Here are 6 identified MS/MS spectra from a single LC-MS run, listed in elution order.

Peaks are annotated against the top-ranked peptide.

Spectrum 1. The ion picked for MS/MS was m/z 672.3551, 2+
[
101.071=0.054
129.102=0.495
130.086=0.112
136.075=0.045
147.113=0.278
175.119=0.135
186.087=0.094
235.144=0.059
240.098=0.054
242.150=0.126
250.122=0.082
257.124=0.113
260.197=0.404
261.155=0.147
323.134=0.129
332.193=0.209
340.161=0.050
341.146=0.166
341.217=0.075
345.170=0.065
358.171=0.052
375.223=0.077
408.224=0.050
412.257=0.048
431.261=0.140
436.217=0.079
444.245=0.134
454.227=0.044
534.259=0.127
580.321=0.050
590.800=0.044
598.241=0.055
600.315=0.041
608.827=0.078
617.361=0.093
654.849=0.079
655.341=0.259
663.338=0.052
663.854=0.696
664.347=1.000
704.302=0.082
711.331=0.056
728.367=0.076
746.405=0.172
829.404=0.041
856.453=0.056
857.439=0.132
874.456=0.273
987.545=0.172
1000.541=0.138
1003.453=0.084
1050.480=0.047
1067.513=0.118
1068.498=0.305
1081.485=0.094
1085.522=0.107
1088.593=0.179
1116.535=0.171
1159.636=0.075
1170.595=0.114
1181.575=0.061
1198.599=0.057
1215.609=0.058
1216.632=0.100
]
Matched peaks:
147.11: y1
250.12: y2
704.30: y6
1003.45: y9
1116.54: y10
1215.61: y11
129.10: y1-H2O
130.09: y1-NH3
Sequences that fit:
1. KVLEAVHTTDCK - 90%

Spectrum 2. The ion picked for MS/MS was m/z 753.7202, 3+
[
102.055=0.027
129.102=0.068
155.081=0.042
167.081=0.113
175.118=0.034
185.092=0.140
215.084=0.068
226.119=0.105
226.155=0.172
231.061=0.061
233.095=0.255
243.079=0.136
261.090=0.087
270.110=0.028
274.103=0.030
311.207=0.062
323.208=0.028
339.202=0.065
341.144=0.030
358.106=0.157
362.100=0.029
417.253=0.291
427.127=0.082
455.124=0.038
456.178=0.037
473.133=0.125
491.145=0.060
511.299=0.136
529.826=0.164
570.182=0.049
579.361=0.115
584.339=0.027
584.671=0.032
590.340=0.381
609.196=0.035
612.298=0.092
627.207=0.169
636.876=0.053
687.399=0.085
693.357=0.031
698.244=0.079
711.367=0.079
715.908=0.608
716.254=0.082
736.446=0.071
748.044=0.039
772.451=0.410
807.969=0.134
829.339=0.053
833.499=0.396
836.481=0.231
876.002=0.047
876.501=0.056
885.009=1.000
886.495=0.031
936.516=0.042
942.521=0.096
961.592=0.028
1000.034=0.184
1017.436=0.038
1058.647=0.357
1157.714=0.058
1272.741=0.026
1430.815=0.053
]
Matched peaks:
175.12: y1
511.30: y5
736.45: y7
833.50: y8
417.25: y8(2+)
961.59: y9
1058.65: y10
529.83: y10(2+)
1157.71: y11
579.36: y11(2+)
1272.74: y12
636.88: y12(2+)
687.40: y13(2+)
1430.82: y14
715.91: y14(2+)
772.45: y15(2+)
807.97: y16(2+)
836.48: y17(2+)
885.01: y18(2+)
942.52: y19(2+)
1000.03: y20(2+)
261.09: b2
491.15: b4
716.25: b7
829.34: b8
876.00: y18-H2O(2+)
876.50: y18-NH3(2+)
243.08: b2-H2O
358.11: b3-H2O
473.13: b4-H2O
570.18: b5-H2O
627.21: b6-H2O
698.24: b7-H2O
102.06: a1
233.10: a2
748.04: parent-NH3(3+)
155.08: int(PG)
226.12: int(PGA)
226.16: int(PK)
231.06: int(DD)
270.11: int(DPG)
274.10: int(GTD)
323.21: int(PKP)
339.20: int(PGAI)
341.14: int(DPGA)
362.10: int(MDD)
Sequences that fit:
1. EMDDPGAIGTDVPKPPKPAPAR - 99%

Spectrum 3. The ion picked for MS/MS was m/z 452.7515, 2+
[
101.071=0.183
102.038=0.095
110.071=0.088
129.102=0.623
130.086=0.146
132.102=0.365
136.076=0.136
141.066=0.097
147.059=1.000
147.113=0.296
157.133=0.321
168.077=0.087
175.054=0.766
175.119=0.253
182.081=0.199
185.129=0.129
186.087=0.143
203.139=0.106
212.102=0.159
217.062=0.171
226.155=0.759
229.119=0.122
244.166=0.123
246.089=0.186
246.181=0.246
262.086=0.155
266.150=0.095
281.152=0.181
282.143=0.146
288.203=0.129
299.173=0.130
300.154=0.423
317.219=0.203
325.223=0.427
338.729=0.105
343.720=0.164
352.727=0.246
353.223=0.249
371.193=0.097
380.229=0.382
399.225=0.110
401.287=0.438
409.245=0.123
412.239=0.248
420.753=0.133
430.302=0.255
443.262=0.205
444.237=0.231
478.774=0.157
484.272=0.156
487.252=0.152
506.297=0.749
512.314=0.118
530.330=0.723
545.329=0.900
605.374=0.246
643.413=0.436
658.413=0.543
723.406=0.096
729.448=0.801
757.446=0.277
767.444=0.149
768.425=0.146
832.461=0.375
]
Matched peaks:
175.12: y1
288.20: y2
401.29: y3
530.33: y4
643.41: y5
262.09: b2
512.31: y4-H2O
420.75: parent-CH4SO(2+)
444.24: parent-NH3(2+)
Sequences that fit:
1. M(ox)NLELLR - 99%

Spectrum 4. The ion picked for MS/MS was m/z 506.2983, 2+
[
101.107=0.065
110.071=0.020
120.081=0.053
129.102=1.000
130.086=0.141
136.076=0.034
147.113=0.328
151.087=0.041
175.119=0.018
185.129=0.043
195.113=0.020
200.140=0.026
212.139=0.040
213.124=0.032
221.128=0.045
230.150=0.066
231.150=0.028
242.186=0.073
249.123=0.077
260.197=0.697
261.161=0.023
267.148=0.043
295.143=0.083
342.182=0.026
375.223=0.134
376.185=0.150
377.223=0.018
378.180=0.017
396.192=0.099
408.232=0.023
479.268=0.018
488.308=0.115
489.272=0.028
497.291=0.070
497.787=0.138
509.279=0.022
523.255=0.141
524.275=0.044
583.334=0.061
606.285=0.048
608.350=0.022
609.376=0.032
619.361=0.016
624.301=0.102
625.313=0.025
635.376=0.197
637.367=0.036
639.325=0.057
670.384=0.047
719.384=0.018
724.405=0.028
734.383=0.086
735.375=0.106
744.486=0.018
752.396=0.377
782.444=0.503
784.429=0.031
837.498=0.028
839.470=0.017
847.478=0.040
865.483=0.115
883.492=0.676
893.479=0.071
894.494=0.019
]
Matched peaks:
147.11: y1
260.20: y2
375.22: y3
488.31: y4
635.38: y5
782.44: y6
883.49: y7
230.15: b2
637.37: b5
752.40: b6
865.48: b7
129.10: y1-H2O
130.09: y1-NH3
242.19: y2-H2O
212.14: b2-H2O
213.12: b2-NH3
619.36: b5-H2O
734.38: b6-H2O
735.38: b6-NH3
847.48: b7-H2O
101.11: a1
609.38: a5
724.41: a6
497.29: parent-H2O(2+)
497.79: parent-NH3(2+)
221.13: int(TF-CO)
249.12: int(TF)
261.16: int(FL)
267.15: int(FF-CO)
295.14: int(FF)
376.19: int(FLD)
378.18: int(TFF-H2O)
396.19: int(TFF)
489.27: int(FLDL)
509.28: int(TFFL)
523.26: int(FFLD)
120.08: immonium F
Sequences that fit:
1. KTFFLDLK - 99%

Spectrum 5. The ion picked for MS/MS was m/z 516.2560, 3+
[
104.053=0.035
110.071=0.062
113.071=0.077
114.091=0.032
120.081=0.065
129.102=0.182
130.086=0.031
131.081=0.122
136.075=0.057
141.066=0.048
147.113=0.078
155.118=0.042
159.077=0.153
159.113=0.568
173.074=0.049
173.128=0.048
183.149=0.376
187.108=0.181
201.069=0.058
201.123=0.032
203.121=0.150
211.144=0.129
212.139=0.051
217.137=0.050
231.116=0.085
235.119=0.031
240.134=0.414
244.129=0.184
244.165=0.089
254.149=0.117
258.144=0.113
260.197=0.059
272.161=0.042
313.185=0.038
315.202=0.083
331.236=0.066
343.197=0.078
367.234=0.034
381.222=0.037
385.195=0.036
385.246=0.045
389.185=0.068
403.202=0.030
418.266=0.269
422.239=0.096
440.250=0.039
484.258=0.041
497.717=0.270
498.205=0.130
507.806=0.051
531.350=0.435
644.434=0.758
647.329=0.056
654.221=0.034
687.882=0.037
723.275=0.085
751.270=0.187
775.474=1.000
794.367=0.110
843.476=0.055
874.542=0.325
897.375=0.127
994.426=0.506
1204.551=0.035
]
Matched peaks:
147.11: y1
244.17: y2
381.22: y3
794.37: y6
897.38: y7
994.43: y8
497.72: y8(2+)
187.11: b2
244.13: b3
343.20: b4
440.25: b5
129.10: y1-H2O
130.09: y1-NH3
422.24: b5-H2O
159.11: a2
315.20: a4
254.15: int(GVP)
367.23: int(GVPI)
751.27: int(PCFCYH)
110.07: immonium H
120.08: immonium F
136.08: immonium Y
Sequences that fit:
1. SVGVPIPCFCYHPK - 99%
Looks chimeric with: GTVMILSALK [z=2] - b2 159.08, b3 258.14, y2 260.20, y3 331.24, b4 389.19, y4 418.27, y5 531.35, y6 644.43, y7 775.47, y8 874.54

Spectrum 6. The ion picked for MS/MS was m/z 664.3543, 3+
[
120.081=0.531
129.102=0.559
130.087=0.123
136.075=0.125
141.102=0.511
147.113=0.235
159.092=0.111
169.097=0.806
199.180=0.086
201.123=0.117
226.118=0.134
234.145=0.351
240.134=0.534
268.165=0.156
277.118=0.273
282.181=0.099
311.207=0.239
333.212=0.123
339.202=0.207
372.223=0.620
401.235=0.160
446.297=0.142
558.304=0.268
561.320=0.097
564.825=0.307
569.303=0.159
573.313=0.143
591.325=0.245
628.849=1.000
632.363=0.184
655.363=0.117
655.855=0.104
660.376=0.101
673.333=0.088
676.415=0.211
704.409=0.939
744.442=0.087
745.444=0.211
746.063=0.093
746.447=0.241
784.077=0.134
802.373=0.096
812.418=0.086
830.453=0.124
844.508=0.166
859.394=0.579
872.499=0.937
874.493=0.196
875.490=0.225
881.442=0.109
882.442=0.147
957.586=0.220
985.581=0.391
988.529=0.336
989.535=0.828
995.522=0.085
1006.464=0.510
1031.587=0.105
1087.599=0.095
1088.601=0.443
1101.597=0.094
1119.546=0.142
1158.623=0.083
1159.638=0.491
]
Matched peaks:
147.11: y1
372.22: y3
558.30: y4
673.33: y5
802.37: y6
859.39: y7
1006.46: y8
1119.55: y9
591.33: b5
704.41: b6
401.24: b7(2+)
872.50: b8
985.58: b9
129.10: y1-H2O
130.09: y1-NH3
120.08: b2-NH3(2+)
573.31: b5-H2O
676.42: a6
844.51: a8
957.59: a9
282.18: int(LPA)
136.08: immonium Y
159.09: immonium W
Sequences that fit:
1. RVYATLPAIFGEDWPQK - 99%

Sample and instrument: The sample is from Akkermansia muciniphila ATCC BAA-835. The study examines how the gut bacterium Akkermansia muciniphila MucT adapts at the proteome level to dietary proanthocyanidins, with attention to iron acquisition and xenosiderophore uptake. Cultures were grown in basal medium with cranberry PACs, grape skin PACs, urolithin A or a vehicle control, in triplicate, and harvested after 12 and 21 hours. Recorded for this sample: strain: MucT (ATCC BAA-835); material: cells; medium: basal medium; treatment: vehicle control; time: 21 h. The peptides come from proteins digested with trypsin. Run on Orbitrap Exploris 480, fragmented with HCD.